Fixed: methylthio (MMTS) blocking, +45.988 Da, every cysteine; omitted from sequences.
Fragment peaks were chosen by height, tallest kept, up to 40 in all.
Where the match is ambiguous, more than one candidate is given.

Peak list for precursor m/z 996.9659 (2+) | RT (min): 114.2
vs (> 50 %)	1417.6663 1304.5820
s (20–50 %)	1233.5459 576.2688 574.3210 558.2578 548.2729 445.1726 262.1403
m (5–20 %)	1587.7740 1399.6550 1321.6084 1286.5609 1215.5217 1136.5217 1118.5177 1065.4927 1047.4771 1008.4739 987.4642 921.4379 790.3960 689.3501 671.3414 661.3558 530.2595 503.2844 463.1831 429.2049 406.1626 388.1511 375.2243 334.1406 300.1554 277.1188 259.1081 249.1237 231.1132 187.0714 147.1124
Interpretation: EFEGLLAN(-17.03)AGSMTDAQIDK
Probability correct: 0.75
Also possible: n/a
Neutral mass: 1991.917 Da
Fragment ions: 1304.5820 is b13; 1417.6663 is y14; 1233.5459 is y12; 445.1726 is b4-H2O; 548.2729 is a5; 576.2688 is b5; 558.2578 is b5-H2O; 574.3210 is y5; 262.1403 is y2; 689.3501 is b6; 249.1237 is a2; 259.1081 is b2-H2O; 277.1188 is b2; 463.1831 is b4; 1047.4771 is y10-H2O; 375.2243 is y3; 1065.4927 is y10; 671.3414 is b6-H2O; 388.1511 is b3-H2O; 300.1554 is internal EGL; 187.0714 is internal EG; 790.3960 is y7; 1587.7740 is y16; 1118.5177 is y11-H2O; 921.4379 is y8; 503.2844 is y4; 1008.4739 is y9; 334.1406 is internal FEG; 147.1124 is y1; 406.1626 is b3; 661.3558 is a6; 1399.6550 is y14-H2O; 1136.5217 is y11

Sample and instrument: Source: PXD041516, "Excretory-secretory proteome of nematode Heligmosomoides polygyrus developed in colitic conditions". Sample origin: Heligmosomoides polygyrus bakeri. The sample: material: excretory-secretory products; time: L4 stage (6 days post infection). Proteins were cut into peptides with trypsin. MS/MS acquired on LTQ Orbitrap Elite.